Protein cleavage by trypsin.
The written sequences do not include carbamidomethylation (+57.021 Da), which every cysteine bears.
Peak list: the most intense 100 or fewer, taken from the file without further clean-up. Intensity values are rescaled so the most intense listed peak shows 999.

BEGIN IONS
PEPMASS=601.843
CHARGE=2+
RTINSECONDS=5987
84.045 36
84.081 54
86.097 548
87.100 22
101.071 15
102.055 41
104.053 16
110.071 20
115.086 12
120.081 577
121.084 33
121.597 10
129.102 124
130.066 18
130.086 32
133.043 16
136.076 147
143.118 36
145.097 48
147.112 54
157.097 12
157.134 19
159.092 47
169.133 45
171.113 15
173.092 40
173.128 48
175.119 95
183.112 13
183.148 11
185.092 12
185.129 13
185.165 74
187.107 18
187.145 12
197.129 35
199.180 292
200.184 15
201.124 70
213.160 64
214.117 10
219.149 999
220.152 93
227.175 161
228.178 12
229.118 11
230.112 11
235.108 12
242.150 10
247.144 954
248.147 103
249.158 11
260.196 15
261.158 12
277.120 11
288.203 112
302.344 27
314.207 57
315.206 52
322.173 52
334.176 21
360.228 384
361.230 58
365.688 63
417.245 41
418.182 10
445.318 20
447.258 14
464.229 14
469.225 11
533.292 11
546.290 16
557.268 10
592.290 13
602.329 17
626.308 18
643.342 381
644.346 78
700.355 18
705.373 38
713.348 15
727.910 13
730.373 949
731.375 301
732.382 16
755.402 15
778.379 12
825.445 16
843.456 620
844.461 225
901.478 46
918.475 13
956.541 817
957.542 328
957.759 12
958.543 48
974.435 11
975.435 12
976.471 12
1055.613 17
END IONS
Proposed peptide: FVLISPEELR (0.99)
Mods: none; Elemental formula: C56H91N13O16; Calculated mass: 1201.6707 Da; Share of listed intensity explained: 87%; Bond coverage: 9 of 9; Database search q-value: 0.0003; Order not shown by the fragments: none
Annotation: 84.045: Imm-E-H2O | 86.097: Imm-L/I | 87.100: Imm-L/I 13C | 102.055: Imm-E | 120.081: Imm-F | 121.084: Imm-F 13C | 157.097: int. SP-CO | 173.128: int. IS-CO | 175.119: y1 | 183.112: int. IS-H2O | 185.092: int. SP | 185.165: int. VL-CO | 199.180: int. LI-CO | 200.184: int. LI-CO 13C | 201.124: int. IS | 213.160: int. VL | 219.149: a2 | 220.152: a2 13C | 227.175: int. LI | 228.178: int. LI 13C | 247.144: b2 | 248.147: b2 13C | 288.203: y2 | 314.207: int. LIS | 322.173: y5++ | 360.228: b3 | 361.230: b3 13C | 365.688: y6++ | 417.245: y3 | 546.290: y4 | 626.308: y5-NH3 | 643.342: y5 | 644.346: y5 13C | 713.348: y6-NH3 | 730.373: y6 | 731.375: y6 13C | 732.382: y6 13C2 | 825.445: y7-H2O | 843.456: y7 | 844.461: y7 13C | 956.541: y8 | 957.542: y8 13C | 958.543: y8 13C2 | 1055.613: y9